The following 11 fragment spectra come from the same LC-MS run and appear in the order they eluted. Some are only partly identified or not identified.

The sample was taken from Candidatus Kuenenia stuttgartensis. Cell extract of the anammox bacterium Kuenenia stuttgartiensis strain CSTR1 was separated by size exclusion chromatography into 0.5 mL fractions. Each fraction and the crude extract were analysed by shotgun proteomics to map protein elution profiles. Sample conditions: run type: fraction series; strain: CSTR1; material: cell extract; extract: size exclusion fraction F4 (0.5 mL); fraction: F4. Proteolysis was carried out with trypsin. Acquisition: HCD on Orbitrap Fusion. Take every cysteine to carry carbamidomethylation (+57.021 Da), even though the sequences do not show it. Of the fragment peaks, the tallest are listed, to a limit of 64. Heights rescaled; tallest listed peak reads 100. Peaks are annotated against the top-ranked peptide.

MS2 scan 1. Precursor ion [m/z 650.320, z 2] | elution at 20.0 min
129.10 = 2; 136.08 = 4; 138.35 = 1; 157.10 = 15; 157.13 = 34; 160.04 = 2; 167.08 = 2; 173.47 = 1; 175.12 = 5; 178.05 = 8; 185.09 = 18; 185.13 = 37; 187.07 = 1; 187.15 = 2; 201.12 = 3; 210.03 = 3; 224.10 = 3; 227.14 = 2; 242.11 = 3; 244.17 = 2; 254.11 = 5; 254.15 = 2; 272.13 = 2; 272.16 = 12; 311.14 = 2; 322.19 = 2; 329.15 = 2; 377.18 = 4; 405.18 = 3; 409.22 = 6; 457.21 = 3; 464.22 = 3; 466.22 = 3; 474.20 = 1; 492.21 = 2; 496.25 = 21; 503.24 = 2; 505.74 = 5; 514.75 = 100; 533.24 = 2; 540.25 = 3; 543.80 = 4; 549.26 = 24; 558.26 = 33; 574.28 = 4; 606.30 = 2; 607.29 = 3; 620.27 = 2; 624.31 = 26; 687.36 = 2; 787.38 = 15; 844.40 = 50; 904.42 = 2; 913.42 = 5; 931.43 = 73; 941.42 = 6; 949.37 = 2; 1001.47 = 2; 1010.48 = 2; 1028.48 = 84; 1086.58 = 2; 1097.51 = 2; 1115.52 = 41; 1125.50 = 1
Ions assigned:
  175.12 y1
  322.19 y2
  409.22 y3
  496.25 y4
  624.31 y5
  787.38 y6
  844.40 y7
  931.43 y8
  466.22 y8++
  1028.48 y9
  514.75 y9++
  1115.52 y10
  558.26 y10++
  185.13 b2
  272.16 b3
  606.30 y5-H2O
  607.29 y5-NH3
  913.42 y8-H2O
  457.21 y8-H2O++
  1010.48 y9-H2O
  505.74 y9-H2O++
  1097.51 y10-H2O
  549.26 y10-H2O++
  254.15 b3-H2O
  157.13 a2
  244.17 a3
  157.10 SP-CO internal
  167.08 SP-H2O internal
  185.09 SP internal
  201.12 LS internal
  224.10 PSG-H2O internal
  242.11 PSG internal
  254.11 SPS-H2O internal
  272.13 SPS internal
  329.15 SPSG internal
  405.18 PSGY internal
  533.24 PSGYQ internal
  620.27 PSGYQS internal
  136.08 immonium Y
Call: ALSPSGYQSSFR
Assignment confidence: 0.99
Runners-up: none in contention
Modified residues: none; Calculated monoisotopic mass: 1298.6255 Da; Species: Kuenenia stuttgartiensis

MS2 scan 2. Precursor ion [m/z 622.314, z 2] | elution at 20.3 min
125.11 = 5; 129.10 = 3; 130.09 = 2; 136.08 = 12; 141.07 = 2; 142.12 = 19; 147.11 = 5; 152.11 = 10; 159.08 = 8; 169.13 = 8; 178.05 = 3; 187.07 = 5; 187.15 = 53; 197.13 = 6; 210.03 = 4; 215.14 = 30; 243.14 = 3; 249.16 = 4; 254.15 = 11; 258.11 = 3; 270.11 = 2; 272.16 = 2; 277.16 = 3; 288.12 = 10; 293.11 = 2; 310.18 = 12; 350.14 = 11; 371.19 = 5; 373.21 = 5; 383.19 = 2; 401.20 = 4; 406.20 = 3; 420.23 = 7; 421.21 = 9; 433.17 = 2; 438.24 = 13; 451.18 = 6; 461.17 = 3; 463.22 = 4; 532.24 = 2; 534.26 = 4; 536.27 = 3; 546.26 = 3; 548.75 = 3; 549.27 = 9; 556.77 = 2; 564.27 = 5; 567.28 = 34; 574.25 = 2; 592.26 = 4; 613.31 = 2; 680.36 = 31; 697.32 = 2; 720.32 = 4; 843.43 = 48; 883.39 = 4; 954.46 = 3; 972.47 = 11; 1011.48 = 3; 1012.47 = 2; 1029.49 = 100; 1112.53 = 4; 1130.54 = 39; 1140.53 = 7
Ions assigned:
  147.11 y1
  310.18 y2
  438.24 y3
  567.28 y4
  680.36 y5
  843.43 y6
  972.47 y7
  1029.49 y8
  1130.54 y9
  215.14 b2
  272.16 b3
  401.20 b4
  564.27 b5
  129.10 y1-H2O
  130.09 y1-NH3
  420.23 y3-H2O
  421.21 y3-NH3
  549.27 y4-H2O
  954.46 y7-H2O
  1011.48 y8-H2O
  1012.47 y8-NH3
  1112.53 y9-H2O
  556.77 y9-H2O++
  197.13 b2-H2O
  254.15 b3-H2O
  383.19 b4-H2O
  546.26 b5-H2O
  187.15 a2
  373.21 a4
  536.27 a5
  613.31 prec-H2O++
  141.07 TG-H2O internal
  159.08 TG internal
  187.07 GE internal
  243.14 IE internal
  249.16 YI-CO internal
  258.11 EQ internal
  270.11 TGE-H2O internal
  277.16 YI internal
  288.12 TGE internal
  293.11 EY internal
  350.14 GEY internal
  371.19 IEQ internal
  406.20 EYI internal
  451.18 TGEY internal
  463.22 GEYI internal
  534.26 YIEQ internal
  136.08 immonium Y
Call: LTGEYIEQYK
Assignment confidence: 0.99
Runners-up: none in contention
Modified residues: none; Calculated monoisotopic mass: 1242.6132 Da

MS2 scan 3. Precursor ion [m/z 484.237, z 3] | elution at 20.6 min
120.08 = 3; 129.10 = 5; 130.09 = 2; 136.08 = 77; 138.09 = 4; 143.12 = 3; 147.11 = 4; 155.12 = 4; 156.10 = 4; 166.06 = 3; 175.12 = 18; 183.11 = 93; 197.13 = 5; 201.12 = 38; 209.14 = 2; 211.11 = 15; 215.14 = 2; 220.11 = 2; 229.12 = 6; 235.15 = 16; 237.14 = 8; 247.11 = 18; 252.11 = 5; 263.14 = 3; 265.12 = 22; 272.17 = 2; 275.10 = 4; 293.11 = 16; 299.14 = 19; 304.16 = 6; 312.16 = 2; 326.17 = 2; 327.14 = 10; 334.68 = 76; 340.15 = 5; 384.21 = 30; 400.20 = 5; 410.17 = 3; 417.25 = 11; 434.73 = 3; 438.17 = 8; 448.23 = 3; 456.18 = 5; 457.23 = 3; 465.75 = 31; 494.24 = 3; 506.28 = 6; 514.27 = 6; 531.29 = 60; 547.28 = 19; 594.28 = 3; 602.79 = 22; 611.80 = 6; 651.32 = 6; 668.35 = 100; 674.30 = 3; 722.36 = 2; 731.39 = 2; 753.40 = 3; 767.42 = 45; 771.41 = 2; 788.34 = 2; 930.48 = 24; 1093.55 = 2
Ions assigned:
  175.12 y1
  304.16 y2
  417.25 y3
  531.29 y4
  668.35 y5
  334.68 y5++
  767.42 y6
  384.21 y6++
  930.48 y7
  465.75 y7++
  1093.55 y8
  547.28 y8++
  611.80 y9++
  229.12 b2
  514.27 y4-NH3
  651.32 y5-NH3
  326.17 y5-NH3++
  457.23 y7-NH3++
  602.79 y9-H2O++
  211.11 b2-H2O
  340.15 b3-H2O
  201.12 a2
  209.14 VH-CO internal
  235.15 YV-CO internal
  237.14 VH internal
  252.11 HN internal
  263.14 YV internal
  265.12 EY-CO internal
  275.10 EY-H2O internal
  293.11 EY internal
  299.14 YY-CO internal
  327.14 YY internal
  400.20 YVH internal
  438.17 EYY-H2O internal
  456.18 EYY internal
  494.24 HNLE internal
  136.08 immonium Y
Call: EVEYYVHNLER
Assignment confidence: 0.99
Runners-up: none in contention
Modified residues: none; Calculated monoisotopic mass: 1449.6888 Da

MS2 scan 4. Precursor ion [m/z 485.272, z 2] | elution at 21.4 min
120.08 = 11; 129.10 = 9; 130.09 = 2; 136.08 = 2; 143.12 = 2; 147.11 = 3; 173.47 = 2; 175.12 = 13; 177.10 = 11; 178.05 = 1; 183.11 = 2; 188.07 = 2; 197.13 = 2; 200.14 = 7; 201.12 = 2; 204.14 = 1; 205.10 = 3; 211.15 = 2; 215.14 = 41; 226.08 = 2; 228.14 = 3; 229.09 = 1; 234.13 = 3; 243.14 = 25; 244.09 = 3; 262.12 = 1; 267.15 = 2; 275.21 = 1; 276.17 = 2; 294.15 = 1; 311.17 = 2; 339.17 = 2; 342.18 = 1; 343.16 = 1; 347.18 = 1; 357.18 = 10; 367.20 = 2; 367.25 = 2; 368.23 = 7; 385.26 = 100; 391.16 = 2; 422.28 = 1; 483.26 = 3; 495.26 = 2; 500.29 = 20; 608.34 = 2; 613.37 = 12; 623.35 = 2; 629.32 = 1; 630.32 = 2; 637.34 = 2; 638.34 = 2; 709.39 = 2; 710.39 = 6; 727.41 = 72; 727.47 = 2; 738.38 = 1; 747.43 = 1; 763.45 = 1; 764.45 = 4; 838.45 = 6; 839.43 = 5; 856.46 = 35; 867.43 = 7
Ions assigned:
  175.12 y1
  385.26 y3
  500.29 y4
  613.37 y5
  727.41 y6
  856.46 y7
  243.14 b2
  357.18 b3
  367.25 y3-H2O
  368.23 y3-NH3
  483.26 y4-NH3
  710.39 y6-NH3
  838.45 y7-H2O
  839.43 y7-NH3
  339.17 b3-H2O
  215.14 a2
  200.14 NI-CO internal
  211.15 PL internal
  226.08 EN-H2O internal
  228.14 NI internal
  244.09 EN internal
  343.16 NID internal
Call: IENIDPLR
Assignment confidence: 0.99
Runners-up: none in contention
Modified residues: none; Calculated monoisotopic mass: 968.5291 Da

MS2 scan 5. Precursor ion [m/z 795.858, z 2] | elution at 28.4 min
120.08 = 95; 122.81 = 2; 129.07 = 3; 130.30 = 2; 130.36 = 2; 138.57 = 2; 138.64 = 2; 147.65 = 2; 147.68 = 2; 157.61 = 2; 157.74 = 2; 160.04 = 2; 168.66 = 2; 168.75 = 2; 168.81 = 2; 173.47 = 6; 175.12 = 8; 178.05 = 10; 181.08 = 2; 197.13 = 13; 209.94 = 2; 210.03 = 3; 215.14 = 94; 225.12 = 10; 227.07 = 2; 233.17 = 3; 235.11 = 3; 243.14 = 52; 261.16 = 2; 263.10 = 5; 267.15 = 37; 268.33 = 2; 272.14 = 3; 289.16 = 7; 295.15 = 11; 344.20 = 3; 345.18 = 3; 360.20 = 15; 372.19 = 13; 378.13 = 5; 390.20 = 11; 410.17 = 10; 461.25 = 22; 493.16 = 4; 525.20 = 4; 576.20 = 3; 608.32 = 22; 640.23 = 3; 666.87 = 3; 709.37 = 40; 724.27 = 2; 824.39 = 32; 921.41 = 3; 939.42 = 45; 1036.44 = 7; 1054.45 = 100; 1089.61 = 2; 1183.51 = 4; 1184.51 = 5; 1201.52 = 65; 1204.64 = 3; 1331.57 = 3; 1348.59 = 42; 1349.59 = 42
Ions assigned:
  175.12 y1
  289.16 y2
  360.20 y3
  461.25 y4
  608.32 y5
  709.37 y6
  824.39 y7
  939.42 y8
  1054.45 y9
  1201.52 y10
  1348.59 y11
  243.14 b2
  390.20 b3
  272.14 y2-NH3
  921.41 y8-H2O
  1036.44 y9-H2O
  1183.51 y10-H2O
  1331.57 y11-NH3
  225.12 b2-H2O
  372.19 b3-H2O
  215.14 a2
  233.17 IF-CO internal
  235.11 FD-CO internal
  261.16 IF internal
  263.10 FD internal
  267.15 FF-CO internal
  295.15 FF internal
  378.13 FDD internal
  410.17 FFD internal
  493.16 FDDD internal
  525.20 FFDD internal
  120.08 immonium F
  1184.51 y10-H2O 13C
  1349.59 y11 13C
Call: EIFFDDDTFTANR
Assignment confidence: 0.99
Runners-up: none in contention
Modified residues: none; Calculated monoisotopic mass: 1589.6998 Da

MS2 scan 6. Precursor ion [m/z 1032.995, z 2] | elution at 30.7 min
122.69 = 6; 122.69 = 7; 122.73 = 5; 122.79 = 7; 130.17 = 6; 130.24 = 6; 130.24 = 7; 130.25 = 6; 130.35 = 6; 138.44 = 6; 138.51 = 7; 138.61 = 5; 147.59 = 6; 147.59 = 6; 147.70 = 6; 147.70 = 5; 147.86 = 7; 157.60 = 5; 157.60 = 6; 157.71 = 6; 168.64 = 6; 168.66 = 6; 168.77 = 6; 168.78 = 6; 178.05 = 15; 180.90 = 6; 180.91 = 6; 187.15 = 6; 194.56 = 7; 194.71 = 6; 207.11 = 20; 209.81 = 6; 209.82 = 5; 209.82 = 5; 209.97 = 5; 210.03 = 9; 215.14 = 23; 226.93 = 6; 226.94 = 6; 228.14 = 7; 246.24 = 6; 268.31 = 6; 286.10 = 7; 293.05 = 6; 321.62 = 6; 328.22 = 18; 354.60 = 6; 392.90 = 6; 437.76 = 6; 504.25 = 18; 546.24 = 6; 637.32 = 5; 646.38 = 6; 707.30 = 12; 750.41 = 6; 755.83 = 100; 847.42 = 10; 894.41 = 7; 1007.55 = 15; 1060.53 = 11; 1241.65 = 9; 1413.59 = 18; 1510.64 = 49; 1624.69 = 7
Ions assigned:
  504.25 y6
  894.41 y9
  1413.59 y13
  707.30 y13++
  1510.64 y14
  755.83 y14++
  1624.69 y15
  215.14 b2
  328.22 b3
  187.15 a2
  228.14 LN internal
Call: TLLLNPPCFDQFDGGAGSR
Assignment confidence: 0.90
Runners-up: none in contention
Modified residues: only the fixed ones; Calculated monoisotopic mass: 2063.9735 Da

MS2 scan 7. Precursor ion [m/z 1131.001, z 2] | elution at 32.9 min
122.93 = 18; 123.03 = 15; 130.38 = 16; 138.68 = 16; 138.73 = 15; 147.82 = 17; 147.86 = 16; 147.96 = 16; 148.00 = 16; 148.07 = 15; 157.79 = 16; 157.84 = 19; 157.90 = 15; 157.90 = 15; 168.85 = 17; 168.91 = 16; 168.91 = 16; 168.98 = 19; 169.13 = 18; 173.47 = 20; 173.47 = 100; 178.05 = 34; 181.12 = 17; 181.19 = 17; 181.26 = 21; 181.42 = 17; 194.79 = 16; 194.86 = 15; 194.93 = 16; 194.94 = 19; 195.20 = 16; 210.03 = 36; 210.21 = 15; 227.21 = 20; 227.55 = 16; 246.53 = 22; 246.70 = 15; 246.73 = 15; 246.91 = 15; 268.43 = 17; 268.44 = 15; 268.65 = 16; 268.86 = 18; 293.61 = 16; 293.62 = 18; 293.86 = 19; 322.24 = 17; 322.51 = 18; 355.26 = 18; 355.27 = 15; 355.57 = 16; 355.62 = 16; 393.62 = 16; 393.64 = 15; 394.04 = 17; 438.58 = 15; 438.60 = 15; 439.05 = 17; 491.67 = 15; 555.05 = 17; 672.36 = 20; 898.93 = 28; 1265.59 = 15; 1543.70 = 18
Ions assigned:
  672.36 y6
  1265.59 y11
  1543.70 y13
  898.93 y16++
Call: DYGEPGVFMSFEETPEDLAK
Assignment confidence: 0.60
Runners-up: none in contention

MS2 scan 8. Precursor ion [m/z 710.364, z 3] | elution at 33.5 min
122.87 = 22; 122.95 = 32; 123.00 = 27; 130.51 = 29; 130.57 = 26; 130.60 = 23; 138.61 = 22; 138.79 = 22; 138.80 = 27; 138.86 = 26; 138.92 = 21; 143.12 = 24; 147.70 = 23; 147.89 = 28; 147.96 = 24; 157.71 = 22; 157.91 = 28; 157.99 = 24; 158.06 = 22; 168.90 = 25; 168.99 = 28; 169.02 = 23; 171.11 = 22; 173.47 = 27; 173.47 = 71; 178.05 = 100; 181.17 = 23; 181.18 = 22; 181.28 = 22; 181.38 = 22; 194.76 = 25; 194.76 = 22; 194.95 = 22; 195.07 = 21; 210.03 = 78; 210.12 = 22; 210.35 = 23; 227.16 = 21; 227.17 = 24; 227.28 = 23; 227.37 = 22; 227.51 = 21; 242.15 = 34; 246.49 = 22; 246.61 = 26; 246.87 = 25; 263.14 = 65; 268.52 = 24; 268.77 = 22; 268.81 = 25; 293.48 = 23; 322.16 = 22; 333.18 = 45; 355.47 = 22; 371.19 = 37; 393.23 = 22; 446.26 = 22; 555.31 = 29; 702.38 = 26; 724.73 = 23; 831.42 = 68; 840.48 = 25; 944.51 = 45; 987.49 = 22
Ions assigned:
  333.18 y3
  446.26 y4
  702.38 y6
  831.42 y7
  944.51 y8
  242.15 b2
  371.19 b3
  555.31 b5
Call: LQEIALEMEQLEQQIGEK
Assignment confidence: 0.90
Runners-up: none in contention
Modified residues: none; Calculated monoisotopic mass: 2128.0722 Da; Species: Kuenenia stuttgartiensis

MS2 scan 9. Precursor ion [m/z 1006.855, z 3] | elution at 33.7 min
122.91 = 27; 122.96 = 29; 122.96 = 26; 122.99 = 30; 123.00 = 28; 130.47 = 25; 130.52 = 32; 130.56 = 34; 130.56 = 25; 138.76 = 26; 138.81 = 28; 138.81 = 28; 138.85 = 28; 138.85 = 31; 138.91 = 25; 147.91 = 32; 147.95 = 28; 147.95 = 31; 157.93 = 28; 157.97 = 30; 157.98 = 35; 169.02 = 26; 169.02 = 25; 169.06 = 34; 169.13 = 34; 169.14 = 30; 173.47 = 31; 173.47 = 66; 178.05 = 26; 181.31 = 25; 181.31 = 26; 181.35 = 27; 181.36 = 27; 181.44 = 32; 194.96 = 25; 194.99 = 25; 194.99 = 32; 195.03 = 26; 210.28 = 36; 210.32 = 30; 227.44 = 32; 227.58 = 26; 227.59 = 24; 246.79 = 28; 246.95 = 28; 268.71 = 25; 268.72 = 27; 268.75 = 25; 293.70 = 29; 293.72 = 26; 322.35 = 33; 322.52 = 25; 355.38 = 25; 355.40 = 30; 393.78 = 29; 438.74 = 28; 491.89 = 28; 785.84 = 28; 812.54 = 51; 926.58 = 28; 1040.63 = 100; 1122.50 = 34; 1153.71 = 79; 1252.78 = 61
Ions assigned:
  812.54 y8
  926.58 y9
  1040.63 y10
  1153.71 y11
  1252.78 y12
  1122.50 b10
  785.84 b14++
Call: KDGAEYEDTIGYNNPVVLNNGALAVLLR
Assignment confidence: 0.90
Runners-up: none in contention
Modified residues: none; Calculated monoisotopic mass: 3017.5458 Da; Species: Kuenenia stuttgartiensis

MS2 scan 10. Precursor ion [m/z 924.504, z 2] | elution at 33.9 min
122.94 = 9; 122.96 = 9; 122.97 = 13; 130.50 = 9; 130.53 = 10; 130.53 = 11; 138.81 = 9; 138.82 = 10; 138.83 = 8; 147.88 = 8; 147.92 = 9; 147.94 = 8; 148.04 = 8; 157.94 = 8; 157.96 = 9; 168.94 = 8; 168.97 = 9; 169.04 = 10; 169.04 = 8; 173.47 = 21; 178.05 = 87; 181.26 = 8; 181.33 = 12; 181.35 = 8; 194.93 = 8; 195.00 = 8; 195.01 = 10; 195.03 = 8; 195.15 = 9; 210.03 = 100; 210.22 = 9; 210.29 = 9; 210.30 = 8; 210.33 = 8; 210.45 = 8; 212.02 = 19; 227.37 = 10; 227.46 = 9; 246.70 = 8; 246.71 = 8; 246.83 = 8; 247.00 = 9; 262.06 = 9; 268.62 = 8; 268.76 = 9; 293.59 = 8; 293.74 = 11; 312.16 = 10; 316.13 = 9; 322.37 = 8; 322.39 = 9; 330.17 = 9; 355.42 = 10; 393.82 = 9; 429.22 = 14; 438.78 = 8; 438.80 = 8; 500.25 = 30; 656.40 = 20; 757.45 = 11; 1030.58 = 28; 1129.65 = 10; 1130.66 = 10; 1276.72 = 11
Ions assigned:
  656.40 y6
  757.45 y7
  1030.58 y10
  1129.65 y11
  1276.72 y12
  330.17 b3
  312.16 b3-H2O
  1130.66 y11 13C
Call: LDTLEFVSSVTPLELGK
Assignment confidence: 0.90
Runners-up: none in contention
Modified residues: none; Calculated monoisotopic mass: 1846.9928 Da; Species: Kuenenia stuttgartiensis

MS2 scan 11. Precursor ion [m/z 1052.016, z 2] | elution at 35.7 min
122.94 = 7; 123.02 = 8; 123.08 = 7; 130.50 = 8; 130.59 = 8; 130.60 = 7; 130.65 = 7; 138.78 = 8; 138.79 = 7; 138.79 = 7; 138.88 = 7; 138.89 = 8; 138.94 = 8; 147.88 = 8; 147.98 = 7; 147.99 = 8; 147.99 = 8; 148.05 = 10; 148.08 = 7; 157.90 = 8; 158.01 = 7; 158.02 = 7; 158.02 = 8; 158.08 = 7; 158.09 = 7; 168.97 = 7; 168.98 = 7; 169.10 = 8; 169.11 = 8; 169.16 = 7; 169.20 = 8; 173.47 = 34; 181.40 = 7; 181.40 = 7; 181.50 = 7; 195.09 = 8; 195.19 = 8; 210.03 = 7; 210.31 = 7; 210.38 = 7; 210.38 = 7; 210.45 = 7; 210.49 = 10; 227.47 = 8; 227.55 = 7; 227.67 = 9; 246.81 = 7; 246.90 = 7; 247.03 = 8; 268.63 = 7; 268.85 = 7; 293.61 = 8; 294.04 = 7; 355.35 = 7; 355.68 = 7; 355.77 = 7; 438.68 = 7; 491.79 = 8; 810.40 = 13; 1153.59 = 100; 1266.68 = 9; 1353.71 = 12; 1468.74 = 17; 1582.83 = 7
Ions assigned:
  810.40 y6
  1153.59 y9
  1266.68 y10
  1353.71 y11
  1468.74 y12
Call: GFTTDLDSLPFVTEIYER
Assignment confidence: 0.90
Runners-up: none in contention
Modified residues: none; Calculated monoisotopic mass: 2102.0208 Da; Species: Kuenenia stuttgartiensis